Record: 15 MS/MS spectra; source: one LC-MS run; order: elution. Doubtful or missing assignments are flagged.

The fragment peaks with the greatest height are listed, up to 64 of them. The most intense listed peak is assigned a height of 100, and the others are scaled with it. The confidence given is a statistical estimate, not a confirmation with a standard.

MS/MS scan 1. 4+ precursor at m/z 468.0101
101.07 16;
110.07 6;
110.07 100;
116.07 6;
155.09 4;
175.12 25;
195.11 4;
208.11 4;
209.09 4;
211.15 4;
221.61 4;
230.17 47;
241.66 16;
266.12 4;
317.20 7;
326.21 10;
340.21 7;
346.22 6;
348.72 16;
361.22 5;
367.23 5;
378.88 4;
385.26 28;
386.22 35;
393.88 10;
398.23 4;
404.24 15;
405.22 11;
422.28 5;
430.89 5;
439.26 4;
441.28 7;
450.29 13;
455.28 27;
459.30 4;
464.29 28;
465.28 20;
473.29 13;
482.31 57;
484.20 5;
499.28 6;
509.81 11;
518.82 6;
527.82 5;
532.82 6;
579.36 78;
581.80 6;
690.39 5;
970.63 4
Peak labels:
ion	m/z
y1	175.12
y3	385.26
y4	482.31
y4++	241.66
y5	579.36
b1	317.20
b2	484.20
b6++	581.80
b7+++	430.89
y4-NH3	465.28
y6-NH3	690.39
b2-H3PO4	386.22
b5-H3PO4++	464.29
b6-H3PO4++	532.82
int. PP	195.11
int. PI	211.15
int. HQ	266.12
imm Q	101.07
imm H	110.07
cleaved tag	230.17
Best candidate: [+229.1629]-SS[+79.9663]PSK[+229.1629]HQPPPIR, possible, 55% or [+229.1629]-SSPS[+79.9663]K[+229.1629]HQPPPIR, possible, 40%
Protein: Dihydropyrimidinase-related protein 1 (Crmp1, P97427)

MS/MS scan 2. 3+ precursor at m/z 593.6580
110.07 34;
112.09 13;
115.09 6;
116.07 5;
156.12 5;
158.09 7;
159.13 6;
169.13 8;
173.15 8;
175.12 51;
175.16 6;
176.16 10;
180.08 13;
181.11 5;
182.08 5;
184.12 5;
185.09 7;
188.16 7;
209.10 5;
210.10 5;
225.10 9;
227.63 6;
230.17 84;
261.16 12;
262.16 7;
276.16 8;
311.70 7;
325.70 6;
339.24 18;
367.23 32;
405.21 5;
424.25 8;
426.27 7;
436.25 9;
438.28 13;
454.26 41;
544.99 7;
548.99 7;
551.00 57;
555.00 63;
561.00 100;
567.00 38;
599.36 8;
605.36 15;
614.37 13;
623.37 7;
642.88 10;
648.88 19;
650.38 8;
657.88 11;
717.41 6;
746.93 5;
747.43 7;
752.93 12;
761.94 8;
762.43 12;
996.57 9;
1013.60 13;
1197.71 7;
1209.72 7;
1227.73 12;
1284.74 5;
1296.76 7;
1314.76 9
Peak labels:
ion	m/z
y1	175.12
y3	405.21
y5++	438.28
b1	367.23
b1++	184.12
b2	454.26
b2++	227.63
b3++	276.16
b4	650.38
b4++	325.70
y1-NH3	158.09
y9-H3PO4	1227.73
y9-H3PO4++	614.37
y10-H3PO4	1314.76
y10-H3PO4++	657.88
b2-H2O	436.25
a1	339.24
a2	426.27
parent-H3PO4+++	561.00
int. SP	185.09
imm H	110.07
imm R-NH3	112.09
cleaved tag	230.17
Best candidate: [+229.1629]-HSPVSS[+79.9663]LK[+229.1629]TER, likely, 65% or [+229.1629]-HSPVS[+79.9663]SLK[+229.1629]TER, unlikely, 35%
Protein: Ankyrin-2 (Ank2, Q8C8R3)

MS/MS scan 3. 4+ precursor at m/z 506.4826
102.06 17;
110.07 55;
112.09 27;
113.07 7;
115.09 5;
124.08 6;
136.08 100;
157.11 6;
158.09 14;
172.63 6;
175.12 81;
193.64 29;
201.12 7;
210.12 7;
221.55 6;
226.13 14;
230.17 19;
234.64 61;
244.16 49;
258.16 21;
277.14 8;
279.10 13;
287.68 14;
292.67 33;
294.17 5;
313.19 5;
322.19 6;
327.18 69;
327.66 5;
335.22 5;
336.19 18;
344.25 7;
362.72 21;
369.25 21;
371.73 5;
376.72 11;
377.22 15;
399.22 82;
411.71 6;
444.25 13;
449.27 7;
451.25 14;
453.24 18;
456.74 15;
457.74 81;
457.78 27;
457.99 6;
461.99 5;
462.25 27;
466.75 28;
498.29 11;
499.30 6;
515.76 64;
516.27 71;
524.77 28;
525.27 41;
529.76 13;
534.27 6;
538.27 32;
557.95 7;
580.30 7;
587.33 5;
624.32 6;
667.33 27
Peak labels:
ion	m/z
y1	175.12
y3++	234.64
y6++	399.22
y7++	456.74
y8++	538.27
b1++	193.64
b2++	258.16
y1-H2O	157.11
y1-NH3	158.09
y3-NH3	451.25
y3-NH3++	226.13
y4-NH3	580.30
y5-NH3	667.33
y8-NH3++	529.76
b2-NH3	498.29
b3-H3PO4++	292.67
int. IS	201.12
int. YD	279.10
int. HR	294.17
imm E	102.06
imm H	110.07
imm R-NH3	112.09
imm Y	136.08
cleaved tag	230.17
Best candidate: [+229.1629]-RES[+79.9663]S[+79.9663]VYDISEHRR, possible, 60% or [+229.1629]-RES[+79.9663]SVY[+79.9663]DISEHRR, unlikely, 35%
Protein: Glutamate receptor ionotropic, NMDA 2B (Grin2b, Q01097)

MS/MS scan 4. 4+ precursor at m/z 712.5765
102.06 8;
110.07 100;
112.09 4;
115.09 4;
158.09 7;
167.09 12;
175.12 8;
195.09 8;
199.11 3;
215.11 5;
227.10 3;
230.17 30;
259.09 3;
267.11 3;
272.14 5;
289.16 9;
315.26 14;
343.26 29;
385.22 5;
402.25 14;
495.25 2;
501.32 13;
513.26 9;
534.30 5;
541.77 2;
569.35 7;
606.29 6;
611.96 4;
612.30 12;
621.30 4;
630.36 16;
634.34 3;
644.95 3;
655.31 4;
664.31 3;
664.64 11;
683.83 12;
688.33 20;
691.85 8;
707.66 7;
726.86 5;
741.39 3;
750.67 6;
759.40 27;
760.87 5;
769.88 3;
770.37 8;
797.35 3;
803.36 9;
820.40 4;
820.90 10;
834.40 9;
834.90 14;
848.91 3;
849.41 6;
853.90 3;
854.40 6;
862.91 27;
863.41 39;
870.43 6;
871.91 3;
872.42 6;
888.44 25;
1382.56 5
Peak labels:
ion	m/z
y1	175.12
y3	289.16
y4	402.25
y5	501.32
y6	630.36
y7	759.40
y8	888.44
y9++	513.26
y10++	541.77
y11++	606.29
b1	343.26
b3	569.35
b8++	534.30
b10++	634.34
b11++	691.85
y1-NH3	158.09
y2-NH3	215.11
y3-NH3	272.14
y4-NH3	385.22
y7-H2O	741.39
y8-H2O	870.43
b13-H3PO4++	769.88
b14-H3PO4++	834.40
b15-H3PO4++	862.91
a1	315.26
int. GH-CO	167.09
int. GH	195.09
int. PE-CO	199.11
int. PE	227.10
int. EE	259.09
int. HE	267.11
imm E	102.06
imm H	110.07
imm R-NH3	112.09
cleaved tag	230.17
b14-H3PO4++ M+1	834.90
b15-H3PO4++ M+1	863.41
Best candidate: [+229.1629]-LPENGGNRAEDSS[+79.9663]EGHEEEVLGGR, possible, 60% or [+229.1629]-LPENGGNRAEDS[+79.9663]SEGHEEEVLGGR, possible, 40%
Protein: Receptor-type tyrosine-protein phosphatase-like N (Ptprn, Q60673)

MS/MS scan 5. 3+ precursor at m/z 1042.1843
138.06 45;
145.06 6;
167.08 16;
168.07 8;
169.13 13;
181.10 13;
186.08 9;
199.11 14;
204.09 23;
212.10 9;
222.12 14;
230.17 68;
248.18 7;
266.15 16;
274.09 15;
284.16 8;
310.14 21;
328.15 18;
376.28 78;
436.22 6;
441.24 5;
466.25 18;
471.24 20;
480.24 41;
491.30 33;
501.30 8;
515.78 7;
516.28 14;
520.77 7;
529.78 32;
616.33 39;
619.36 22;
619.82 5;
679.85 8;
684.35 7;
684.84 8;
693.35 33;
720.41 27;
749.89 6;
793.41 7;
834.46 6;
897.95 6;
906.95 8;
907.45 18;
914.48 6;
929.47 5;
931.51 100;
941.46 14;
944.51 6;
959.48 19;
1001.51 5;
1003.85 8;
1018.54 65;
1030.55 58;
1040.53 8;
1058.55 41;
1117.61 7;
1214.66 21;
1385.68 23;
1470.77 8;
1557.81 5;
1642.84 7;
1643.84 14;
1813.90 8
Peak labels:
ion	m/z
y1	376.28
y2	491.30
y3	619.36
y4	720.41
y5	834.46
y6	931.51
y6++	466.25
y7	1018.54
y8	1117.61
y9	1214.66
b2	501.30
b3	616.33
b7	959.48
b7++	480.24
b8	1058.55
b8++	529.78
b11	1385.68
b11++	693.35
b12++	749.89
b13++	793.41
b14	1642.84
y6-NH3	914.48
y7-NH3	1001.51
b7-H2O	941.46
b7-H2O++	471.24
b8-H2O	1040.53
b8-H2O++	520.77
b10-H2O++	619.82
b11-H2O++	684.35
b16-H3PO4++	906.95
a8	1030.55
int. SG	145.06
int. PT-H2O	181.10
int. PT	199.11
int. PN	212.10
int. SVP-H2O	266.15
int. SVP	284.16
int. PTE-H2O	310.14
int. PTE	328.15
int. PTEI	441.24
cleaved tag	230.17
b11-H2O++ M+1	684.84
b14 M+1	1643.84
Best candidate: [+229.1629]-RDDGQASVPTEISGTS[+79.9663]PVSPNTQDK[+229.1629], probable, 85% or [+229.1629]-RDDGQASVPTEISGT[+79.9663]SPVSPNTQDK[+229.1629], unlikely, 10%
Calculated mass: 3123.5127 Da; Precursor mass error: +5.9 ppm; Protein: Bridge-like lipid transfer protein family member 1 (Bltp1, A2AAE1)

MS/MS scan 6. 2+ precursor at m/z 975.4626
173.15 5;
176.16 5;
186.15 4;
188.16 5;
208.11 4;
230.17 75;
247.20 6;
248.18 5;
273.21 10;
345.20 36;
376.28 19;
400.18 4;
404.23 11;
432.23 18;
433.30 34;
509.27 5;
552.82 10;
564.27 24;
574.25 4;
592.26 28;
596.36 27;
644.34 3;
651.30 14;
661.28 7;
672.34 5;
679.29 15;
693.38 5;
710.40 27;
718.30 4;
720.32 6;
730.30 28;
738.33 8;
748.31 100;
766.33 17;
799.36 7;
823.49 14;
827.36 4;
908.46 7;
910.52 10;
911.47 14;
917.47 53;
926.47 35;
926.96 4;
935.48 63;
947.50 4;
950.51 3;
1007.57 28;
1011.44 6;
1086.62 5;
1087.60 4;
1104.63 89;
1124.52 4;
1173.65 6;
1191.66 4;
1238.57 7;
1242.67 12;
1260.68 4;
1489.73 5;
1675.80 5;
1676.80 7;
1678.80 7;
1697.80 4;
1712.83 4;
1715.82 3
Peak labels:
ion	m/z
y1	376.28
y2	433.30
y3	596.36
y4	710.40
y5	823.49
y6	910.52
y7	1007.57
y8	1104.63
y8++	552.82
b1	345.20
b2	432.23
b3	592.26
b4	679.29
y4-NH3	693.38
y8-H2O	1086.62
y8-NH3	1087.60
y9-H3PO4	1173.65
y10-H3PO4	1260.68
b3-H2O	574.25
b4-H2O	661.28
b5-H3PO4	748.31
a2	404.23
a3	564.27
a4	651.30
parent-H3PO4++	926.47
int. PPSLN	509.27
int. PPSLNY	672.34
cleaved tag	230.17
Best candidate: [+229.1629]-DSC[+57.0215]SS[+79.9663]PPSLNYGK[+229.1629], probable, 95%
Calculated mass: 1948.9007 Da; Precursor mass error: +5.1 ppm; Protein: Protein Shroom2 (Shroom2, A2ALU4)

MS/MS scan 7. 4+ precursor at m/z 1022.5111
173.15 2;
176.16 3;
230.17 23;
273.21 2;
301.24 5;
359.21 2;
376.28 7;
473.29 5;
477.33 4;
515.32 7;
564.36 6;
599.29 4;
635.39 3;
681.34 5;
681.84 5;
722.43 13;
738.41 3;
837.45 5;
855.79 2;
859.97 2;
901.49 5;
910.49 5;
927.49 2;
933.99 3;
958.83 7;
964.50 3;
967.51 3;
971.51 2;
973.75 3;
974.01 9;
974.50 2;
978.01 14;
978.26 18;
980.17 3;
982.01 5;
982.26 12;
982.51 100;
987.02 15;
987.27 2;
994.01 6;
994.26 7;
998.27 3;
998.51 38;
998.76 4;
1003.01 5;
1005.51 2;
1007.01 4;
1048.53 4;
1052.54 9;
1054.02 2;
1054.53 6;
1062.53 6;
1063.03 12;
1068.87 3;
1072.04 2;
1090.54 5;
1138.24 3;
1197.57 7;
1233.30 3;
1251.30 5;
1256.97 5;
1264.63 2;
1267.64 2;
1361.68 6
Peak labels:
ion	m/z
y1	376.28
y2	477.33
y3	564.36
y4	635.39
y5	722.43
y6	837.45
y8	1052.54
y10	1264.63
y11	1361.68
y11++	681.34
y12++	859.97
b1	359.21
b2	515.32
b5-H3PO4	738.41
b10-H3PO4	1197.57
b10-H3PO4++	599.29
b18-H3PO4++	1062.53
cleaved tag	230.17
y11++ M+1	681.84
b18-H3PO4++ M+1	1063.03
Best candidate: [+229.1629]-ERPGS[+79.9663]TGEGDLVSLRENDM[+15.9949]K[+229.1629]PPDNTDSASTK[+229.1629], possible, 60% or [+229.1629]-ERPGST[+79.9663]GEGDLVSLRENDM[+15.9949]K[+229.1629]PPDNTDSASTK[+229.1629], possible, 40%
Protein: G protein-regulated inducer of neurite outgrowth 1 (Gprin1, Q3UNH4)

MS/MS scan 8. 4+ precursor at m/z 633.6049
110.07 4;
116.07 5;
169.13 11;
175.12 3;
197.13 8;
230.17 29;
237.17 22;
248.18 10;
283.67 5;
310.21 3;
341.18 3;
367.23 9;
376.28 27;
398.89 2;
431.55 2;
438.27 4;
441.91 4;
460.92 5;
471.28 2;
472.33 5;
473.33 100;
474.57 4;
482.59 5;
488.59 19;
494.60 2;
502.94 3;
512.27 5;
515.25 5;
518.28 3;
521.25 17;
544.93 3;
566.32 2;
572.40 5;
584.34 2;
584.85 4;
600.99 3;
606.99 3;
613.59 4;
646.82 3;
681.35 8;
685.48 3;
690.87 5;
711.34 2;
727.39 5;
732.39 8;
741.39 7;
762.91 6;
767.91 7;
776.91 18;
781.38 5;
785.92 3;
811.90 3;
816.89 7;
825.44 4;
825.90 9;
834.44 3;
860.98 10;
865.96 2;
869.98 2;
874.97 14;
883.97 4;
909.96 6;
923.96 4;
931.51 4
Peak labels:
ion	m/z
y1	376.28
y2	473.33
y2++	237.17
y3	572.40
y4	685.48
b1	367.23
b2	438.27
b3	566.32
b3++	283.67
b4	681.35
b4++	341.18
b7++	646.82
b7+++	431.55
b8++	711.34
b8+++	474.57
b11++	825.90
b13++	923.96
b9-H3PO4++	690.87
b10-H3PO4++	741.39
b10-H2O++	781.38
b11-H3PO4++	776.91
b11-H2O++	816.89
b12-H3PO4++	825.44
b13-H3PO4++	874.97
b14-H3PO4++	931.51
int. PV-CO	169.13
int. PV	197.13
int. PVL	310.21
imm H	110.07
cleaved tag	230.17
Best candidate: [+229.1629]-HAQDS[+79.9663]SK[+229.1629]EGTAPVLVPK[+229.1629], possible, 55% or [+229.1629]-HAQDSS[+79.9663]K[+229.1629]EGTAPVLVPK[+229.1629], possible, 40%
Protein: Voltage-dependent N-type calcium channel subunit alpha-1B (Cacna1b, O55017)

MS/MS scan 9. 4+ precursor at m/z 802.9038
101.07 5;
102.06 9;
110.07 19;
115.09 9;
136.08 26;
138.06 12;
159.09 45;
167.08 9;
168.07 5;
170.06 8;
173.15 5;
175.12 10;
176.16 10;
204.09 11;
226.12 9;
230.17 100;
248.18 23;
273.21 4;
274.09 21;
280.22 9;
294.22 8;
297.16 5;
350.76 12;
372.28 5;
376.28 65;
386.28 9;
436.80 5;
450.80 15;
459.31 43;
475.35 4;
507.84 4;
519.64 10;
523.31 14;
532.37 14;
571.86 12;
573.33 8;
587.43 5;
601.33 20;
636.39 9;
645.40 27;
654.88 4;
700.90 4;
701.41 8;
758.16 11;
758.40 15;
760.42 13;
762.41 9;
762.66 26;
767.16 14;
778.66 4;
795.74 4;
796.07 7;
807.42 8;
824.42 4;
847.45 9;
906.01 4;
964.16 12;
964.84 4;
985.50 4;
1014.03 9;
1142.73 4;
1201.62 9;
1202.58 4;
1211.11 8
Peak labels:
ion	m/z
y1	376.28
y2	523.31
y4	824.42
b1	587.43
b1++	294.22
b2++	350.76
b3++	386.28
b4++	450.80
b6	1142.73
b6++	571.86
b7++	636.39
b9+++	519.64
b17+++	795.74
y2-CH4SO	459.31
y3-CH4SO	645.40
y4-CH4SO	760.42
y5-CH4SO	847.45
b12-H3PO4++	906.01
b18-H3PO4++	1201.62
imm Q	101.07
imm E	102.06
imm W	159.09
cleaved tag	230.17
Best candidate: [+229.1629]-K[+229.1629]IAELEEERS[+79.9663]QGSTSNSDWM[+15.9949]K[+229.1629], unlikely, 25% or [+229.1629]-K[+229.1629]IAELEEERSQGS[+79.9663]TSNSDWM[+15.9949]K[+229.1629], unlikely, 25% or [+229.1629]-K[+229.1629]IAELEEERSQGSTS[+79.9663]NSDWM[+15.9949]K[+229.1629], unlikely, 15% or [+229.1629]-K[+229.1629]IAELEEERSQGSTSNS[+79.9663]DWM[+15.9949]K[+229.1629], unlikely, 15%
Protein: Microtubule-associated protein 1B (Map1b, P14873)

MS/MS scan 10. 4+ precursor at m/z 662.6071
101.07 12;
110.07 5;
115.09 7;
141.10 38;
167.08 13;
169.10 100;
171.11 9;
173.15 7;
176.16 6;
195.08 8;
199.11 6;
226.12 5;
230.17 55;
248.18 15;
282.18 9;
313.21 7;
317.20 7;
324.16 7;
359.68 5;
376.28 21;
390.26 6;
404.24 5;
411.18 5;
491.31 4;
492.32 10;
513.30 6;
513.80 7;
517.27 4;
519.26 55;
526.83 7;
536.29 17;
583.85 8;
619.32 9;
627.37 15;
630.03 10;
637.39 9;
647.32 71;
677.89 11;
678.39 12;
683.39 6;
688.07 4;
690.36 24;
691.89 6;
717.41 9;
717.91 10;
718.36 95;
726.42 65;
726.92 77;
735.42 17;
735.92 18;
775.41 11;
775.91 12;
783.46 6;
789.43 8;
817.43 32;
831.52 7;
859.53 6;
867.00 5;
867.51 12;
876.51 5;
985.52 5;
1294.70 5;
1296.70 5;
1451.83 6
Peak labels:
ion	m/z
y1	376.28
y4++	492.32
y9++	775.41
y9+++	517.27
b1	317.20
b2	404.24
b3	519.26
b4	647.32
b5	718.36
b6	817.43
b8	985.52
b11	1296.70
y5-H3PO4++	526.83
y6-H3PO4++	583.85
y7-H3PO4++	627.37
y8-H3PO4++	677.89
y9-H3PO4	1451.83
y9-H3PO4++	726.42
y12-H3PO4++	867.00
a4	619.32
a5	690.36
a6	789.43
int. PA-CO	141.10
int. PA	169.10
int. AV	171.11
int. PT	199.11
int. PAI	282.18
imm Q	101.07
cleaved tag	230.17
y8-H3PO4++ M+1	678.39
y9-H3PO4++ M+1	726.92
y9++ M+1	775.91
Best candidate: [+229.1629]-SSDQAVPAIPTSNS[+79.9663]YSK[+229.1629]K[+229.1629], probable, 90% or [+229.1629]-SSDQAVPAIPTSNSYS[+79.9663]K[+229.1629]K[+229.1629], unlikely, 5%
Calculated mass: 2646.3874 Da; Precursor mass error: +4.5 ppm; Protein: Serine/threonine-protein kinase MARK2 (Mark2, Q05512)

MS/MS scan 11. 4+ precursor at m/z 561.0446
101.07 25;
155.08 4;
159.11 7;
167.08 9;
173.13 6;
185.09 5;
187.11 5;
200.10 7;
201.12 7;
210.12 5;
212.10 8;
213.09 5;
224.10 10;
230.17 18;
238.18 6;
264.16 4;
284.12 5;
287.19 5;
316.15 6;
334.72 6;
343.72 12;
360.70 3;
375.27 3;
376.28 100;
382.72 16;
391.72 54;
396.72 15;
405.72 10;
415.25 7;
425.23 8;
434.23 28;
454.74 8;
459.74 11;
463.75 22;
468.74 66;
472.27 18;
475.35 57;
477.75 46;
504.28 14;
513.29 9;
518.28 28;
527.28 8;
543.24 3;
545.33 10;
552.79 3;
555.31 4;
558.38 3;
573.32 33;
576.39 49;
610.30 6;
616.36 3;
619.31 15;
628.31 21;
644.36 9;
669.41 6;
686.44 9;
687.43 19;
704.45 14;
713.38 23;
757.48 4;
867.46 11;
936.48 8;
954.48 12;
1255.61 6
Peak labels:
ion	m/z
y1	376.28
y2	475.35
y2++	238.18
y3	576.39
y4	704.45
b1	287.19
b2	415.25
b3	472.27
b4	573.32
b5	644.36
y3-H2O	558.38
y4-H2O	686.44
y4-NH3	687.43
y4-H2O++	343.72
y5-H2O	757.48
b4-H2O	555.31
b6-H3PO4	713.38
b8-H3PO4	867.46
b9-H3PO4	954.48
b12-H3PO4	1255.61
a4	545.33
a5	616.36
int. PG	155.08
int. SV-CO	159.11
int. TV-CO	173.13
int. SV	187.11
int. AQ	200.10
int. TV	201.12
int. SDL	316.15
int. PGSVSD	543.24
imm Q	101.07
cleaved tag	230.17
Best candidate: [+229.1629]-GQGTAS[+79.9663]PGSVSDLAQTVK[+229.1629], confident, 99%
Calculated mass: 2240.1455 Da; Precursor mass error: +1.7 ppm; Protein: Adenylate cyclase type 9 (Adcy9, P51830)

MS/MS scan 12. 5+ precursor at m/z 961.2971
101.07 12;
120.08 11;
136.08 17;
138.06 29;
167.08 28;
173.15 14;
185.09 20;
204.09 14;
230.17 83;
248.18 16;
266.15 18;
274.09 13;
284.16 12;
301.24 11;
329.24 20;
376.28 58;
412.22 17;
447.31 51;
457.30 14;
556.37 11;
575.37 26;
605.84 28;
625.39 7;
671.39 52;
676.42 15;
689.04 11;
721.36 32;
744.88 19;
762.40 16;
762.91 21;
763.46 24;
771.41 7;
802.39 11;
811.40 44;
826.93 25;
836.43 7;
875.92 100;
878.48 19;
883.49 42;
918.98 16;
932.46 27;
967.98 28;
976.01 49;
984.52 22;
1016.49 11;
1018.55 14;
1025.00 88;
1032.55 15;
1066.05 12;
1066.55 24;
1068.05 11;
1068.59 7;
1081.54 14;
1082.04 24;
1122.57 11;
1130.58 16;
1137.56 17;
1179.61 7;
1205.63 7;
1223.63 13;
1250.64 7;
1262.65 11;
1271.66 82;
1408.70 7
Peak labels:
ion	m/z
y1	376.28
y2	447.31
y3	575.37
y4	676.42
y5	763.46
y6	878.48
y9	1137.56
y10	1250.64
y13++	883.49
y15++	984.52
y16++	1066.05
y20++	1271.66
b1	329.24
b2	457.30
b3	556.37
b4	671.39
b13++	811.40
b14++	875.92
b15++	932.46
b16++	967.98
b17++	1025.00
b18++	1081.54
b20++	1179.61
y20-H2O++	1262.65
b10-H3PO4++	605.84
b12-H2O++	744.88
b13-H3PO4++	762.40
b13-H2O++	802.39
b14-H3PO4++	826.93
b16-H3PO4++	918.98
b17-H3PO4++	976.01
b17-NH3++	1016.49
b18-H3PO4++	1032.55
b19-NH3++	1122.57
a1	301.24
int. SP-H2O	167.08
int. SP	185.09
int. VPS-H2O	266.15
int. VPS	284.16
int. PSVQ	412.22
imm Q	101.07
imm Y	136.08
cleaved tag	230.17
b13-H3PO4++ M+1	762.91
y16++ M+1	1066.55
b18++ M+1	1082.04
Best candidate: [+229.1629]-VQVDGS[+79.9663]IGRSPTDEIANLVPSVQYSDK[+229.1629]ASLGSDDSTQAK[+229.1629], possible, 55% or [+229.1629]-VQVDGSIGRS[+79.9663]PTDEIANLVPSVQYSDK[+229.1629]ASLGSDDSTQAK[+229.1629], possible, 45%
Protein: Adenylate cyclase type 9 (Adcy9, P51830)

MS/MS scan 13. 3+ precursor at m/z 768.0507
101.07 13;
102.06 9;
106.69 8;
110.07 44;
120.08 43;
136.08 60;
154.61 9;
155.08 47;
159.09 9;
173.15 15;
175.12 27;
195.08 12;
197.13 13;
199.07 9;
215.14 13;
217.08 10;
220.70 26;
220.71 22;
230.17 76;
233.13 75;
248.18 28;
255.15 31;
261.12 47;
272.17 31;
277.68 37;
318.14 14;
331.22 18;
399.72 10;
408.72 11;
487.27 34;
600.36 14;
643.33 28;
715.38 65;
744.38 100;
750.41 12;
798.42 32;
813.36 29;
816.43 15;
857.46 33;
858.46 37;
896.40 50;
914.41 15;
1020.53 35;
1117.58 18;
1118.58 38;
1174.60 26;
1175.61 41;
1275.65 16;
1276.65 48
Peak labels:
ion	m/z
y1	175.12
y2	272.17
y5	643.33
y6	744.38
y7	857.46
y8	1020.53
y9	1117.58
y10	1174.60
y11	1275.65
b1	331.22
b5	813.36
b6	914.41
y2-NH3	255.15
b3-H3PO4	487.27
b4-H3PO4	600.36
b5-H3PO4	715.38
b6-H3PO4	816.43
b6-H2O	896.40
int. GP	155.08
int. TI-H2O	197.13
int. DT-H2O	199.07
int. TI	215.14
int. DT	217.08
int. PY-CO	233.13
int. PY	261.12
int. GPY	318.14
imm Q	101.07
imm Y	136.08
imm W	159.09
cleaved tag	230.17
Best candidate: [+229.1629]-TS[+79.9663]SLDTITGPYLTGQWPR, possible, 50% or [+229.1629]-TSS[+79.9663]LDTITGPYLTGQWPR, possible, 45%
Protein: Glucocorticoid-induced transcript 1 protein (Glcci1, Q8K3I9)

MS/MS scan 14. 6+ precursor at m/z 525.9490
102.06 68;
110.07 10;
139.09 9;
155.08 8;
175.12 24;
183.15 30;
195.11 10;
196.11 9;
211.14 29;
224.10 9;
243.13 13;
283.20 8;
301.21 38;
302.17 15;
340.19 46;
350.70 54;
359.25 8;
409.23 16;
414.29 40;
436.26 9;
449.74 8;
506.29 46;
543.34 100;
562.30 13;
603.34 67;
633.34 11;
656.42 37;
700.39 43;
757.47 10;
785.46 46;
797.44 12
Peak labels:
ion	m/z
y1	175.12
y3	409.23
y4	506.29
y5	603.34
y5++	302.17
y6	700.39
y6++	350.70
y7	797.44
b1	301.21
b2	414.29
b3	543.34
b4	656.42
b5	785.46
a5	757.47
int. PG	155.08
int. PL-CO	183.15
int. PP	195.11
int. PL	211.14
int. LE	243.13
int. LEP	340.19
int. PPGLA	436.26
imm E	102.06
imm H	110.07
Best candidate: [+229.1629]-ALELEPLELEGSLAGS[+79.9663]PPGLAPPPPPHR, likely, 70% or [+229.1629]-ALELEPLELEGS[+79.9663]LAGSPPGLAPPPPPHR, unlikely, 20%
Protein: Proline-rich protein 7 (Prr7, Q3V0I2)

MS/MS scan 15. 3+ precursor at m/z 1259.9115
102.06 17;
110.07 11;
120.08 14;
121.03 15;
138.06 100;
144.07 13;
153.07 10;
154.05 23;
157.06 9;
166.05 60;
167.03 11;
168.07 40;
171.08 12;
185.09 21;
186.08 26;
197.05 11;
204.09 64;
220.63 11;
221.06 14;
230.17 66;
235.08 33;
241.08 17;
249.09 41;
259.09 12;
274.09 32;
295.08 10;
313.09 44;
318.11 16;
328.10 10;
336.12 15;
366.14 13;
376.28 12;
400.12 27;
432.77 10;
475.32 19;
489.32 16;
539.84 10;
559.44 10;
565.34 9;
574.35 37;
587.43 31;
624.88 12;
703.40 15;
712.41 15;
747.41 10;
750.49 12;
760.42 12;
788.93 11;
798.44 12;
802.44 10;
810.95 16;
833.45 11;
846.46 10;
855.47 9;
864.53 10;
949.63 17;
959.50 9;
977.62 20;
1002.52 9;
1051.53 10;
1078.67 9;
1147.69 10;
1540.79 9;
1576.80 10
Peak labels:
ion	m/z
y1	166.05
y2	313.09
y3	400.12
b1	587.43
b2	750.49
b4	864.53
b4++	432.77
b5	977.62
b5++	489.32
b6	1078.67
b6++	539.84
y2-CH4SO	249.09
y2-H2O	295.08
y3-CH4SO	336.12
b7-H3PO4	1147.69
b7-H3PO4++	574.35
b9-H3PO4++	712.41
b12-H3PO4++	855.47
a1	559.44
a5	949.63
imm E	102.06
imm F	120.08
cleaved tag	230.17
Best candidate: [+229.1629]-K[+229.1629]YGGITS[+79.9663]FENTAIEVDREIAEEEEESM[+15.9949]M[+15.9949], probable, 90%
Calculated mass: 3776.7092 Da; Precursor mass error: +0.9 ppm; Protein: Sodium-dependent proline transporter (Slc6a7, Q6PGE7)

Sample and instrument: Source organism: Mus musculus. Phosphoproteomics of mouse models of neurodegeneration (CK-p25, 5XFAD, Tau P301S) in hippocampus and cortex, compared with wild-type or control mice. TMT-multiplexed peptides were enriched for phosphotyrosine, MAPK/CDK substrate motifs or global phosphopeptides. The sample: method: TMT labelled, phosphopeptide enrichment, LC-MS/MS. The peptides come from proteins digested with trypsin. Spectra were acquired by HCD fragmentation.